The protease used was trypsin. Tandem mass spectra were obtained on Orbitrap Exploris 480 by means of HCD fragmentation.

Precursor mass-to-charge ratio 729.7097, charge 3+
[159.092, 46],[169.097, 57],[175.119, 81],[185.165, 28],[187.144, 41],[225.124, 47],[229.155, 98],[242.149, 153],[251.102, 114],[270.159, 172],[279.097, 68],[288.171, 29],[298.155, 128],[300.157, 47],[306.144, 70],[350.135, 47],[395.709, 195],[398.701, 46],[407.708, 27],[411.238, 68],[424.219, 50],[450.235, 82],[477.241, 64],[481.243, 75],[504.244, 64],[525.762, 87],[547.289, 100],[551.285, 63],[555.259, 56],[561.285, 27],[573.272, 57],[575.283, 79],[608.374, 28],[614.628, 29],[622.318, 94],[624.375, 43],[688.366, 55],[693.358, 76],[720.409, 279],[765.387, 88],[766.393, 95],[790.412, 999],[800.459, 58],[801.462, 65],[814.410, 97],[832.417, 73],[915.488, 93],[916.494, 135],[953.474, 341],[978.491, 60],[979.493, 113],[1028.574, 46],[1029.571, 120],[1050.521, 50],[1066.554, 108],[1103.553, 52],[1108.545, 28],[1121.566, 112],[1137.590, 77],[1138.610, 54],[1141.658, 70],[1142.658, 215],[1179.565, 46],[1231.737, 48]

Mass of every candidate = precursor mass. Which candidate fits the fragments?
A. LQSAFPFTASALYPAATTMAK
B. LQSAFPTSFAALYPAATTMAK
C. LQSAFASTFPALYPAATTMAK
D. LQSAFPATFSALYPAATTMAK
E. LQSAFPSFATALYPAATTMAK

The peptide is LQSAFPTSFAALYPAATTMAK (B). Per candidate, the matched b and y ions number 14 for A, 16 for B, 14 for C, 14 for D and 14 for E.

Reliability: very strong, 99%
What each peak is: 169.097 is int(PA), 225.124 is b2-NH3, 242.149 is b2, 306.144 is int(SAF), 395.709 is y8^2+, 450.235 is y4, 477.241 is y9^2+, 504.244 is int(PTSFA), 547.289 is b5, 551.285 is y5, 573.272 is int(PAATTM), 575.283 is int(PTSFAA), 622.318 is y6, 693.358 is y7, 790.412 is y8, 814.410 is b8-H2O, 832.417 is b8, 953.474 is y9, 979.493 is b9, 1050.521 is b10, 1066.554 is y10, 1103.553 is b11-H2O, 1121.566 is b11, 1137.590 is y11